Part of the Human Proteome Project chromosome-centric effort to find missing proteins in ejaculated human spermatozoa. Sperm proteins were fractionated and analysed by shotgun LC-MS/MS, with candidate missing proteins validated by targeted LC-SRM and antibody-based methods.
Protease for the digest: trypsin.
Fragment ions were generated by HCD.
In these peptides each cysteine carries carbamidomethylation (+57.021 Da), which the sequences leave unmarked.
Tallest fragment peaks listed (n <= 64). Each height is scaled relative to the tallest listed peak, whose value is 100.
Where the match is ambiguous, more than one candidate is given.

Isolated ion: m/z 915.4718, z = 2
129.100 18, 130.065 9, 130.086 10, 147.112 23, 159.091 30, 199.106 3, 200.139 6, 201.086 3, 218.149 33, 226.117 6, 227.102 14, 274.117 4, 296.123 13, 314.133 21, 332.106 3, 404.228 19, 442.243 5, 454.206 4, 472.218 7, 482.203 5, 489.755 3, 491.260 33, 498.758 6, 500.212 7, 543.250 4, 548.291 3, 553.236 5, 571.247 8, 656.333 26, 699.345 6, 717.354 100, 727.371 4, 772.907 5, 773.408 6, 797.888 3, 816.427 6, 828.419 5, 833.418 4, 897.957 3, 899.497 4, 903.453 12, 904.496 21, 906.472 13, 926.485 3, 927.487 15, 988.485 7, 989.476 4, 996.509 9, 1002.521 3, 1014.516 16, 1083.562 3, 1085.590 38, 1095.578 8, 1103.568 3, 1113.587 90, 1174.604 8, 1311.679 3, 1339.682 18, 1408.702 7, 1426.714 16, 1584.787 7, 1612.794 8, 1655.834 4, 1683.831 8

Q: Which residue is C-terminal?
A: Lysine (K).

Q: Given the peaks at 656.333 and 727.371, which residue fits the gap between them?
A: Observed 71.038, residue mass 71.037, matched to alanine (A).

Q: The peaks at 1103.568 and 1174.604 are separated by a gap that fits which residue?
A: The residue matching the gap of 71.036 is alanine (A), residue mass 71.037.

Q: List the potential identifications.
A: {"GVERVDATVSVPESWAK": "99%"}

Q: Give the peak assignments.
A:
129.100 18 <a2>, 130.065 9 <?>, 130.086 10 <y1-NH3>, 147.112 23 <y1>, 159.091 30 <imm W>, 199.106 3 <int PE-CO>, 200.139 6 <y2-H2O>, 201.086 3 <?>, 218.149 33 <y2>, 226.117 6 <?>, 227.102 14 <int PE>, 274.117 4 <int SW>, 296.123 13 <int PES-H2O>, 314.133 21 <int PES>, 332.106 3 <?>, 404.228 19 <y3>, 442.243 5 <b4>, 454.206 4 <?>, 472.218 7 <?>, 482.203 5 <?>, 489.755 3 <?>, 491.260 33 <y4>, 498.758 6 <b10-H2O++>, 500.212 7 <int PESW>, 543.250 4 <?>, 548.291 3 <b11-H2O++>, 553.236 5 <?>, 571.247 8 <int PESWA>, 656.333 26 <b6>, 699.345 6 <y6-H2O>, 717.354 100 <y6>, 727.371 4 <b7>, 772.907 5 <y14++>, 773.408 6 <y14++ M+1>, 797.888 3 <b15-H2O++>, 816.427 6 <y7>, 828.419 5 <b8>, 833.418 4 <b16-H2O++>, 897.957 3 <?>, 899.497 4 <a9>, 903.453 12 <y8>, 904.496 21 <?>, 906.472 13 <precursor-H2O++>, 926.485 3 <?>, 927.487 15 <b9>, 988.485 7 <?>, 989.476 4 <?>, 996.509 9 <b10-H2O>, 1002.521 3 <y9>, 1014.516 16 <b10>, 1083.562 3 <?>, 1085.590 38 <a11>, 1095.578 8 <b11-H2O>, 1103.568 3 <y10>, 1113.587 90 <b11>, 1174.604 8 <y11>, 1311.679 3 <a13>, 1339.682 18 <b13>, 1408.702 7 <b14-H2O>, 1426.714 16 <b14>, 1584.787 7 <a15>, 1612.794 8 <b15>, 1655.834 4 <y15-H2O>, 1683.831 8 <b16>

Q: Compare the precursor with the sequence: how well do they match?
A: Calc. m/z 915.4732, error -1.6 ppm.

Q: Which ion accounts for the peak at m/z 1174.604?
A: Ion y11 is the peak at m/z 1174.604: the last 11 residues (ATVSVPESWAK), charge 1+.